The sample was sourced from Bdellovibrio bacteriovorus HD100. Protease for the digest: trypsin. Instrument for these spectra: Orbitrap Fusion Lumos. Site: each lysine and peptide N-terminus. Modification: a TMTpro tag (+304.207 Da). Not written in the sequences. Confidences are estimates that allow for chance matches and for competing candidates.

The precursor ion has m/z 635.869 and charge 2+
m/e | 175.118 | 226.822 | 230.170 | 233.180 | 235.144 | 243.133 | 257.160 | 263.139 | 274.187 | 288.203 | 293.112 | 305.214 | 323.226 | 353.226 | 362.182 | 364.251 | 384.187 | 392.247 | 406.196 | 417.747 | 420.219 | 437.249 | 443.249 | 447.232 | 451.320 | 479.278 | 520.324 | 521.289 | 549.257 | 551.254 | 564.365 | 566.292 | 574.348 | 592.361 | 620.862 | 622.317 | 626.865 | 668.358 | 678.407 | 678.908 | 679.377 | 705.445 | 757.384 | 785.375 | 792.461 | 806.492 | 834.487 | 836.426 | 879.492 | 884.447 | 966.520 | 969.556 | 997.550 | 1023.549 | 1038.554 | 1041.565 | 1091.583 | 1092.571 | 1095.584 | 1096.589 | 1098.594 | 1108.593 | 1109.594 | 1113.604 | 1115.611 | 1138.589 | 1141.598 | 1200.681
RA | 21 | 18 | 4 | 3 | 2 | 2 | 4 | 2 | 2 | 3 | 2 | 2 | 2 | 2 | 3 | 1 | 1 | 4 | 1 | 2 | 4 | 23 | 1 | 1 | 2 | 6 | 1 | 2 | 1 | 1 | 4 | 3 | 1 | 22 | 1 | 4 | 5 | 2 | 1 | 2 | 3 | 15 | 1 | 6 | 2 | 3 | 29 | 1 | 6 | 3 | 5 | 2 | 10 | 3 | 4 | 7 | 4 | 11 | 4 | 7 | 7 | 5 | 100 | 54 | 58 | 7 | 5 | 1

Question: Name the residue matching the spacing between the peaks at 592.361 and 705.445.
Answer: The interval measures 113.084 and matches leucine or isoleucine (L/I), residue mass 113.084.

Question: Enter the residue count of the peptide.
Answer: The peptide is 8 residues long.

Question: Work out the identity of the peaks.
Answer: y1 (175.12); y2-NH3 (257.16); y2 (274.19); whole tag (305.21); a1 (364.25); b1 (392.25); int(IEY) (406.20); y3-NH3 (420.22); y3 (437.25); int(SIIE) (443.25); b2 (479.28); a3 (564.37); y4 (566.29); b3-H2O (574.35); b3 (592.36); prec-H2O 2+ (626.87); y5 (679.38); b4 (705.45); y6 (792.46); a5 (806.49); b5 (834.49); y7 (879.49); a6 (969.56); b6 (997.55)

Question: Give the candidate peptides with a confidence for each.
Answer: {"SSIIEYVR": 0.99}

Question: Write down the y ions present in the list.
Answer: y1, y2, y3, y4, y5, y6 and y7.

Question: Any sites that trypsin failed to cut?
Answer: No.

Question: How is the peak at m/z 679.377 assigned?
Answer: Peak at m/z 679.377, assigned y5: the last 5 residues (IEYVR), charge 1+.

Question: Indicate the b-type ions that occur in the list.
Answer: b1, b2, b3, b4, b5 and b6.